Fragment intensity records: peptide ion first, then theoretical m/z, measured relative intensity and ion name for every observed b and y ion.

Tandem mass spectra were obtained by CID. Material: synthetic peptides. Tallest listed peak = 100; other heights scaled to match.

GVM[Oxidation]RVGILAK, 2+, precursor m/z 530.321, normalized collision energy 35
157.097|1.6 = b2
218.150|33.1 = y2
251.173|0.4 = y5^2+
304.133|0.8 = b3
308.665|0.1 = b6^2+
331.234|30.2 = y3
365.207|5.7 = b7^2+
378.758|1.9 = y7^2+
421.749|11.1 = b8^2+
444.318|12.0 = y4
452.276|25.4 = y8^2+
457.268|9.4 = b9^2+
460.234|9.6 = b4
501.340|19.7 = y5
559.302|13.9 = b5
600.408|11.1 = y6
616.324|12.7 = b6
729.408|60.4 = b7
756.509|8.2 = y7
842.492|85.6 = b8
903.544|12.1 = y8
913.529|100.0 = b9

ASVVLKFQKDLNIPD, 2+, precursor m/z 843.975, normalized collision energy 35
258.145|1.5 = b3
344.182|3.6 = y3
357.213|6.6 = b4
373.234|0.1 = b7^2+
437.263|0.5 = b8^2+
458.225|0.7 = y4
470.297|9.6 = b5
501.311|0.5 = b9^2+
545.282|0.4 = y9^2+
558.824|2.0 = b10^2+
571.309|1.2 = y5
598.392|6.6 = b6
609.330|1.4 = y10^2+
615.366|4.9 = b11^2+
665.872|2.1 = y11^2+
672.388|17.7 = b12^2+
686.336|0.5 = y6
715.406|32.9 = y12^2+
728.930|100.0 = b13^2+
745.461|9.5 = b7
764.940|1.8 = y13^2+
777.456|9.1 = b14^2+
808.456|3.0 = y14^2+
814.430|8.6 = y7
873.519|26.4 = b8
942.489|3.8 = y8
1001.614|6.7 = b9
1089.557|10.4 = y9
1116.641|5.9 = b10
1217.652|4.9 = y10
1229.725|9.0 = b11
1330.737|2.2 = y11
1343.768|7.8 = b12
1429.805|0.2 = y12
1456.852|40.5 = b13
1528.873|0.1 = y13

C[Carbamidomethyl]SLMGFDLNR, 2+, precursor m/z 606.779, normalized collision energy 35
175.119|2.4 = y1
248.070|9.8 = b2
289.162|6.0 = y2
361.154|46.9 = b3
361.185|46.9 = y6^2+
402.246|9.9 = y3
483.247|5.1 = y8^2+
492.194|21.1 = b4
517.273|24.4 = y4
549.216|17.7 = b5
664.341|18.3 = y5
696.284|9.2 = b6
721.363|100.0 = y6
811.311|8.0 = b7
852.403|59.0 = y7
924.395|5.5 = b8
965.487|21.3 = y8
1038.438|5.3 = b9
1052.519|1.0 = y9

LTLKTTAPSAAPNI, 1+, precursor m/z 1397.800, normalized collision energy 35
456.318|0.8 = b4
485.272|0.5 = y5
572.304|1.0 = y6
658.413|2.0 = b6
669.357|38.3 = y7
729.451|21.7 = b7
740.394|12.1 = y8
826.503|3.5 = b8
841.441|16.0 = y9
913.535|3.0 = b9
942.489|3.8 = y10
984.572|23.2 = b10
1055.609|100.0 = b11
1070.584|8.5 = y11
1152.662|0.5 = b12
1183.668|5.4 = y12
1266.705|20.7 = b13
1284.716|10.8 = y13

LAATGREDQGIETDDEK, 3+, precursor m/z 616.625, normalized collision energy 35
185.128|3.2 = b2
256.166|1.6 = b3
276.155|2.8 = y2
304.132|0.1 = y5^2+
357.213|2.0 = b4
391.182|2.0 = y3
407.706|1.1 = b8^2+
414.235|0.6 = b5
425.195|1.2 = y7^2+
471.736|3.9 = b9^2+
500.246|6.4 = b10^2+
506.209|2.3 = y4
517.735|2.6 = y9^2+
556.788|12.6 = b11^2+
570.336|0.6 = b6
575.249|0.5 = y10^2+
607.257|11.3 = y5
621.310|0.3 = b12^2+
639.770|0.1 = y11^2+
671.833|1.0 = b13^2+
699.378|0.5 = b7
717.821|0.1 = y12^2+
729.347|1.2 = b14^2+
736.300|23.0 = y6
746.332|16.3 = y13^2+
786.860|5.9 = b15^2+
796.855|22.6 = y14^2+
814.405|2.3 = b8
832.374|100.0 = y15^2+
849.384|2.4 = y7
851.382|1.5 = b16^2+
867.892|16.4 = y16^2+
906.405|6.2 = y8
942.464|1.8 = b9
999.485|3.4 = b10
1034.464|0.9 = y9
1112.569|1.0 = b11
1149.491|0.1 = y10
1241.612|0.1 = b12
1278.533|0.1 = y11

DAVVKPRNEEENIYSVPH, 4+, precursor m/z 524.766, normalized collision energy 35
156.077|4.4 = y1
176.603|0.2 = y3^2+
187.071|1.6 = b2
220.119|0.8 = y4^2+
253.130|13.2 = y2
256.157|0.6 = b7^3+
257.155|0.5 = b5^2+
286.140|3.1 = b3
294.171|0.5 = b8^3+
301.650|0.9 = y5^2+
337.186|0.6 = b9^3+
352.198|4.3 = y3
358.192|3.4 = y6^2+
385.208|2.9 = b4
415.214|2.0 = y7^2+
423.214|1.8 = b11^3+
439.230|51.9 = y4
496.236|8.3 = y12^3+
513.303|12.9 = b5
528.586|0.6 = y13^3+
544.256|4.8 = y9^2+
553.278|9.4 = b14^3+
569.796|3.4 = b10^2+
571.285|1.4 = y14^3+
582.288|9.2 = b15^3+
602.293|67.9 = y5
604.308|8.0 = y15^3+
608.778|2.3 = y10^2+
610.356|1.9 = b6
615.311|2.6 = b16^3+
634.318|12.0 = b11^2+
647.662|3.0 = b17^3+
665.799|3.1 = y11^2+
691.339|100.0 = b12^2+
715.377|2.9 = y6
743.850|1.3 = y12^2+
747.881|81.6 = b13^2+
766.457|0.6 = b7
792.376|0.4 = y13^2+
829.413|5.1 = b14^2+
829.420|5.1 = y7
856.424|0.3 = y14^2+
872.929|0.5 = b15^2+
880.500|0.4 = b8
922.463|0.3 = b16^2+
955.492|0.1 = y16^2+
958.463|0.1 = y8
1009.543|0.1 = b9
1087.505|0.8 = y9
1216.548|0.1 = y10

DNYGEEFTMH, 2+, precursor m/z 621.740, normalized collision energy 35
230.077|15.6 = b2
287.117|5.3 = y2
388.165|20.0 = y3
393.140|19.8 = b3
397.163|2.6 = y6^2+
425.674|4.3 = y7^2+
450.162|18.5 = b4
507.205|49.1 = y8^2+
535.233|29.3 = y4
579.205|42.5 = b5
664.276|40.2 = y5
708.247|13.6 = b6
793.319|16.8 = y6
850.340|100.0 = y7
855.316|17.3 = b7
956.363|3.5 = b8
1013.403|40.7 = y8
1087.404|11.5 = b9
1127.446|1.3 = y9

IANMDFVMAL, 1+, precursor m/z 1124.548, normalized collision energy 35
433.248|0.4 = y4
545.239|4.2 = b5
580.316|1.5 = y5
692.307|4.5 = b6
695.343|2.5 = y6
791.376|14.5 = b7
826.384|1.1 = y7
922.416|30.7 = b8
940.427|2.4 = y8
993.453|100.0 = b9
1011.464|5.2 = y9

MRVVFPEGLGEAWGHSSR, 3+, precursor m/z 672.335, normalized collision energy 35
243.625|6.8 = y4^2+
243.646|6.8 = b4^2+
262.151|5.4 = y2
272.135|4.1 = y5^2+
288.149|3.1 = b2
317.181|0.4 = b5^2+
349.183|17.1 = y3
365.175|14.2 = y6^2+
387.217|2.5 = b3
400.694|17.8 = y7^2+
430.228|4.9 = b7^2+
458.739|15.8 = b8^2+
465.215|9.9 = y8^2+
486.242|37.0 = y4
486.286|37.0 = b4
493.726|34.9 = y9^2+
515.281|13.6 = b9^2+
543.263|100.0 = y5
550.268|10.9 = y10^2+
578.778|19.5 = y11^2+
608.313|30.5 = b11^2+
633.354|56.7 = b5
643.300|11.6 = y12^2+
643.832|40.9 = b12^2+
691.826|21.2 = y13^2+
729.343|73.6 = y6
730.407|34.4 = b6
736.871|14.9 = b13^2+
765.360|23.3 = y14^2+
765.382|23.3 = b14^2+
800.380|51.6 = y7
814.894|2.2 = y15^2+
833.912|12.3 = b15^2+
859.449|34.0 = b7
864.429|11.6 = y16^2+
877.428|15.2 = b16^2+
916.471|42.9 = b8
920.944|7.0 = b17^2+
929.422|21.4 = y8
942.479|4.0 = y17^2+
986.444|47.2 = y9
1029.555|26.3 = b9
1086.576|10.6 = b10
1099.528|3.6 = y10
1156.549|7.3 = y11
1215.619|14.3 = b11
1285.592|2.0 = y12
1286.656|18.2 = b12
1382.645|0.4 = y13
1472.735|2.1 = b13
1529.713|4.3 = y14
1529.757|4.3 = b14

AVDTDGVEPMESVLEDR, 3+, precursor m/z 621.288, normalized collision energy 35
175.119|0.5 = y1
210.098|0.3 = y3^2+
266.640|1.5 = y4^2+
286.140|0.7 = b3
290.146|6.0 = y2
316.174|2.8 = y5^2+
359.690|6.9 = y6^2+
387.187|1.2 = b4
419.188|28.6 = y3
424.211|4.6 = y7^2+
489.732|6.7 = y8^2+
502.214|4.1 = b5
532.273|100.0 = y4
538.258|26.0 = y9^2+
559.236|4.9 = b6
602.779|16.8 = y10^2+
631.341|8.2 = y5
652.314|4.1 = y11^2+
658.304|8.4 = b7
680.824|5.7 = y12^2+
718.373|22.7 = y6
738.338|4.0 = y13^2+
787.347|15.8 = b8
788.862|11.2 = y14^2+
846.375|6.1 = y15^2+
847.416|9.8 = y7
884.400|2.8 = b9
895.909|1.4 = y16^2+
978.456|2.0 = y8
1015.440|2.8 = b10
1075.509|1.9 = y9
1144.483|1.6 = b11
1204.551|0.2 = y10
1231.515|1.1 = b12
1330.583|0.3 = b13
1443.667|0.2 = b14